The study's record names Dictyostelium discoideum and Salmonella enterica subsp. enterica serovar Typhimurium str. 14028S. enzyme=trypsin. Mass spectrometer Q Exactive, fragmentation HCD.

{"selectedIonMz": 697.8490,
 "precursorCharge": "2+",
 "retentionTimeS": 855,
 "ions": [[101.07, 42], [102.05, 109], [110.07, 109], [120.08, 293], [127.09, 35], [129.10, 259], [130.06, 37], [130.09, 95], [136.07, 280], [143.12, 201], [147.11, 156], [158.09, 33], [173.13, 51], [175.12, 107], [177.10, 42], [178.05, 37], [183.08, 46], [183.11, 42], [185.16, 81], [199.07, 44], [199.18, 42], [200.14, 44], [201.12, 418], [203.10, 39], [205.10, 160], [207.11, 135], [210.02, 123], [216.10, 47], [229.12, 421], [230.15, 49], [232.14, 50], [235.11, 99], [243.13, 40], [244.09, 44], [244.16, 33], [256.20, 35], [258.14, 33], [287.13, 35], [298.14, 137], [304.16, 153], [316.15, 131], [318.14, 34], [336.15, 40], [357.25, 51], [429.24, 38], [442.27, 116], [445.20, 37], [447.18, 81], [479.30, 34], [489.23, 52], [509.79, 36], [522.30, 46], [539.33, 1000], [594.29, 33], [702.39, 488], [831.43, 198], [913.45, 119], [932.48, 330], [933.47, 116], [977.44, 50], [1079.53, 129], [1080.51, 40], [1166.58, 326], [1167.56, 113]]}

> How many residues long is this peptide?
12 residues long.

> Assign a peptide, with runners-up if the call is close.
1. VESFTEYPPLGR (prob. 99%)

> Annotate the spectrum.
- 102.05: imm. E
- 120.08: imm. F
- 136.07: imm. Y
- 158.09: y1-NH3+
- 175.12: y1+
- 201.12: a2+
- 207.11: SF-CO internal
- 229.12: b2+
- 232.14: y2+
- 235.11: SF internal
- 298.14: b3-H2O+
- 316.15: b3+
- 318.14: SFT-H2O internal
- 336.15: SFT internal
- 442.27: y4+
- 445.20: b4-H2O+
- 522.30: y5-NH3+
- 539.33: y5+
- 702.39: y6+
- 831.43: y7+
- 932.48: y8+
- 1166.58: y10+

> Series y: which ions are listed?
y1, y2, y4, y5, y6, y7, y8 and y10.

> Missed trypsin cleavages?
Count: 0.

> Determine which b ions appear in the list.
b2 and b3.

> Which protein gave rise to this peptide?
Elongation factor 1-alpha (eef1a1, P0CT31, Dictyostelium discoideum), residues 403 to 414; it is shared, with other genes numbering 1.